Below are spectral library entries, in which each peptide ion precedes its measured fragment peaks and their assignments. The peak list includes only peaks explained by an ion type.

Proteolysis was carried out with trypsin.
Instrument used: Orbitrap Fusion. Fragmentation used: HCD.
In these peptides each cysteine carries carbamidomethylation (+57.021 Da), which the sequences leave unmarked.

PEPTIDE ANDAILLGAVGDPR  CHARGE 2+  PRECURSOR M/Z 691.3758
[175.119,15%] <y1+>
[185.129,7%] <int. AI>
[186.087,7%] <b2+>
[227.175,8%] <int. IL>
[272.172,100%] <y2+>
[301.114,16%] <b3+>
[355.123,9%] <b4-NH3+>
[372.151,16%] <b4+>
[468.208,8%] <b5-NH3+>
[485.238,9%] <b5+>
[671.346,29%] <y7+>
[784.428,14%] <y8+>
[897.515,17%] <y9+>
Est. probability: 0.99

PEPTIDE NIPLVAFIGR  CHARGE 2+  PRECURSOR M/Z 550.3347
[120.081,13%] <imm(F)>
[175.119,6%] <y1+>
[183.149,30%] <int. IP-CO>
[200.139,86%] <a2+>
[211.144,30%] <int. IP>
[228.134,11%] <b2+>
[232.141,3%] <y2+>
[310.212,11%] <int. PLV>
[345.223,3%] <y3+>
[381.249,3%] <int. PLVA>
[436.771,30%] <y8++>
[492.292,12%] <y4+>
[528.318,2%] <int. PLVAF>
[563.329,30%] <y5+>
[662.398,54%] <y6+>
[775.482,13%] <y7+>
[872.534,100%] <y8+>
Est. probability: 0.99

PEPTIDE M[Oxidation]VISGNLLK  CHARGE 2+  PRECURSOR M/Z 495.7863
[129.102,15%] <y1-H2O+>
[130.086,7%] <y1-NH3+>
[147.113,18%] <y1+>
[219.116,100%] <a2+>
[244.165,10%] <y4++>
[247.111,29%] <b2+>
[260.197,17%] <y2+>
[296.197,7%] <b3-CH4SO+>
[360.194,16%] <b3+>
[372.187,13%] <int. ISGN>
[463.787,26%] <parent-CH4SO++>
[544.345,15%] <y5+>
[631.377,54%] <y6+>
[667.377,6%] <b7-CH4SO+>
[744.460,78%] <y7+>
[843.530,9%] <y8+>
Est. probability: 0.99